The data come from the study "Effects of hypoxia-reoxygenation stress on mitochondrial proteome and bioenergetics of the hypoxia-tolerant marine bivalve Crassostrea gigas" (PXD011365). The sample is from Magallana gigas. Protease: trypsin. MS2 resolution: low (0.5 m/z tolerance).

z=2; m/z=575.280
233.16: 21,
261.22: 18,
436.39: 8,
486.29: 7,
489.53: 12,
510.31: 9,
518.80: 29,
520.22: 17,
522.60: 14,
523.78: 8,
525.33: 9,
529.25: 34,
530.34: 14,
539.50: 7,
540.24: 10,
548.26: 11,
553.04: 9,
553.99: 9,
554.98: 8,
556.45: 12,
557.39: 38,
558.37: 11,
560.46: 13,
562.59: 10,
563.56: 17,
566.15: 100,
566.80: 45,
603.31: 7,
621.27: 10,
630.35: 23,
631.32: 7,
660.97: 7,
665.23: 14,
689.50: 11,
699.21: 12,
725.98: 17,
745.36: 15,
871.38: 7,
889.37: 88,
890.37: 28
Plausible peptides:
1. LFGSDTPEQR - 99%
PTMs: none; Molecular formula: C49H76N14O18; Intensity explained: 57%; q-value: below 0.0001; Precursor neutral mass: 1148.545 Da
Fragment annotation:
a2	233.16
b2	261.22
y8-H2O^2	436.39
y9^2	518.80
b5	520.22
y4	529.25
y4 M+1	530.34
p-H2O^2	566.15
b6-H2O	603.31
b6	621.27
y5	630.35
y5 M+1	631.32
y6	745.36
y8-H2O	871.38
y8	889.37
y8 M+1	890.37